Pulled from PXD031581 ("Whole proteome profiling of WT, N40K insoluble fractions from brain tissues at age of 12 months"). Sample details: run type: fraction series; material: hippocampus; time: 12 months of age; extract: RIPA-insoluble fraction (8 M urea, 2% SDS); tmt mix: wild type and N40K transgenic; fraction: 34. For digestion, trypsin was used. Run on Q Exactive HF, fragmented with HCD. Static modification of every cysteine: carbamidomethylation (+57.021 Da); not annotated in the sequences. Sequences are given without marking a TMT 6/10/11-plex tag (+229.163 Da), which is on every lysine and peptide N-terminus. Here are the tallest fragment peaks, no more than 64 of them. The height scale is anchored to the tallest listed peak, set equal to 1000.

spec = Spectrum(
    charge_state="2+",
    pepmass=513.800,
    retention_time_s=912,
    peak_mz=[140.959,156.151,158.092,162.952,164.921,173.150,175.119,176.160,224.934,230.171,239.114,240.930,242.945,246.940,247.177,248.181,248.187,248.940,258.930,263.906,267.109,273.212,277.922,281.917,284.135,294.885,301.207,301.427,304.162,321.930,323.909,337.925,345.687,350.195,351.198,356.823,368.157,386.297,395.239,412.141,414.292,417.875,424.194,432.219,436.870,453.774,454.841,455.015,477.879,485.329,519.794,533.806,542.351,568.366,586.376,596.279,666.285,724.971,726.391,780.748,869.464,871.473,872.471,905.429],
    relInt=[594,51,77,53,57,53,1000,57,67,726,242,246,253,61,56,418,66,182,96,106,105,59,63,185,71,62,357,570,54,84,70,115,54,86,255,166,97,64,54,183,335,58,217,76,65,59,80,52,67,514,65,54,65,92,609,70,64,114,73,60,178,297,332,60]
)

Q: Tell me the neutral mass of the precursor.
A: A neutral mass of 1025.585 Da follows from (m/z − 1.00728) × 2.

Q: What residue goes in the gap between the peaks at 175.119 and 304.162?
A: A residue mass of 129.043, that of glutamate (E), matches the observed gap of 129.043.

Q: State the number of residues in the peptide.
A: Its length is 7 residues.

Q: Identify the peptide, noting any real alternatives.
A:
#1 AIATHER (95%)

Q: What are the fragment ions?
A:
| m/z | ion |
|---|---|
| 175.119 | y_1 |
| 304.162 | y_2 |
| 726.391 | y_6 |
| 301.207 | b_1 |
| 414.292 | b_2 |
| 485.329 | b_3 |
| 586.376 | b_4 |
| 158.092 | y_1-NH3 |
| 424.194 | y_3-NH3 |
| 596.279 | y_5-NH3 |
| 568.366 | b_4-H2O |
| 273.212 | a_1 |
| 386.297 | a_2 |
| 368.157 | internal-THE |
| 230.171 | intact tag |

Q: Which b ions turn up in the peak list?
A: b1, b2, b3 and b4.

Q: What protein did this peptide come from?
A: tRNA (34-2'-O)-methyltransferase regulator WDR6 (Wdr6, Q99ME2), residues 303 to 309.

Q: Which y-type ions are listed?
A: y1, y2 and y6.

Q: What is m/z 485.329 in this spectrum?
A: m/z 485.329 is identified as b_3, representing the first 3 residues (AIA), charge 1+.